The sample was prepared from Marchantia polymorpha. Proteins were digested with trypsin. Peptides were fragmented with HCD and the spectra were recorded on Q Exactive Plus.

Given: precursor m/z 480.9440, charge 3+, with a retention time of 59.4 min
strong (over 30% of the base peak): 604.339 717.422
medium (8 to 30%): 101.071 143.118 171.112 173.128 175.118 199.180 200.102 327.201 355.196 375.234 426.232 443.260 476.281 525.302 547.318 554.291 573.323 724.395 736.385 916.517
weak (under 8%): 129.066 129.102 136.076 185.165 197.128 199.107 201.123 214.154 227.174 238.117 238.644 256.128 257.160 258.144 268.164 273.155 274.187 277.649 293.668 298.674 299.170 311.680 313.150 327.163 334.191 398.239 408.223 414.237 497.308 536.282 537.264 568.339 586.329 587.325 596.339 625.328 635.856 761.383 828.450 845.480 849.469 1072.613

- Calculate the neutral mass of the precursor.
  Applying (m/z − 1.00728) × 3 yields 1439.810 Da.

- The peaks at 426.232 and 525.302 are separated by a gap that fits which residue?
  Spacing 99.070 -> valine (V), residue mass 99.068.

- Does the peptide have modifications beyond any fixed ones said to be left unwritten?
  The answer is no.

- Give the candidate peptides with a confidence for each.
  {"VAPTGVAQIGATTVR": 0.99}

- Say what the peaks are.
  101.07	Q immonium
129.07	int GA
143.12	a2
171.11	b2
173.13	int TV-CO
175.12	y1
199.11	int PT
200.10	int AQ
201.12	int TV
238.12	int PTG-H2O
238.64	y4²⁺
256.13	int PTG
257.16	y2-NH3
258.14	int TGV
268.16	b3
274.19	y2
293.67	y6-H2O²⁺
299.17	int VAQ
327.16	int APTG
355.20	int PTGV
375.23	y3
398.24	a5
408.22	b5-H2O
414.24	y8-H2O²⁺
426.23	b5
476.28	y4
497.31	a6
525.30	b6
547.32	y5
554.29	int PTGVAQ
568.34	a7
586.33	y6-H2O
587.33	y12²⁺
596.34	b7
604.34	y6
635.86	y13²⁺
717.42	y7
724.40	b8
828.45	y8-NH3
845.48	y8
916.52	y9
1072.61	y11

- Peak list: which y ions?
  y1, y2, y3, y4, y5, y6, y7, y8, y9, y11, y12 and y13.

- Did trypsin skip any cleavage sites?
  No, none.